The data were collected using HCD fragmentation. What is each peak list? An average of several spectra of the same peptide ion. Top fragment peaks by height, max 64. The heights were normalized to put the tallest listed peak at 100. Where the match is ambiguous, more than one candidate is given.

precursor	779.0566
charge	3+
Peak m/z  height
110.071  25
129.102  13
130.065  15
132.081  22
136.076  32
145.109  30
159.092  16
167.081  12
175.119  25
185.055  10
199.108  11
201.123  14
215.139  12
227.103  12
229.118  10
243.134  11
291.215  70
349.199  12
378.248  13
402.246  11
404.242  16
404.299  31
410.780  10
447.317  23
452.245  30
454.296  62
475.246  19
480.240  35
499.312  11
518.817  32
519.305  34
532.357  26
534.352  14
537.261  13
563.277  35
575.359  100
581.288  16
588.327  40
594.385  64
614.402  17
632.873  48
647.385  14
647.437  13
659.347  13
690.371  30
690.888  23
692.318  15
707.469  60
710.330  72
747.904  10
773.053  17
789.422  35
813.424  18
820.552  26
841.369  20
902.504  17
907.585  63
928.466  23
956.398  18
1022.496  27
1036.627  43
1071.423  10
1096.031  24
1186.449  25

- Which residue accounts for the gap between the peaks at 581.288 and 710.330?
  Difference 129.042, in line with glutamate (E) (residue mass 129.043).

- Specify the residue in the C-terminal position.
  Arginine, i.e. R.

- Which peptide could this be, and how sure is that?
  (+144.10)-FGMTEMDDDIESLLFK(+144.10)R (99%)

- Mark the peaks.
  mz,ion
145.109,cleaved tag
175.119,y1
201.123,SL internal
215.139,IE-CO internal
229.118,DI internal
243.134,IE internal
349.199,b2
410.780,y5++
447.317,y2
452.245,a3
454.296,y6++
480.240,b3
518.817,y7++
563.277,b4-H2O
575.359,y8++
581.288,b4
594.385,y3
632.873,y9++
692.318,b5-H2O
707.469,y4
710.330,b5
747.904,y11++
773.053,parent-H2O+++
813.424,y12++
820.552,y5
841.369,b6
907.585,y6
928.466,y14++
956.398,b7
1022.496,y16++
1036.627,y7
1071.423,b8
1186.449,b9

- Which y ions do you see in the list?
  y1, y2, y3, y4, y5, y6, y7, y8, y9, y11, y12, y14 and y16.

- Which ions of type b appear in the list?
  b2, b3, b4, b5, b6, b7, b8 and b9.

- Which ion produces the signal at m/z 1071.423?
  m/z 1071.423 is labelled b8, which refers to the first 8 residues (FGMTEMDD), charge 1+.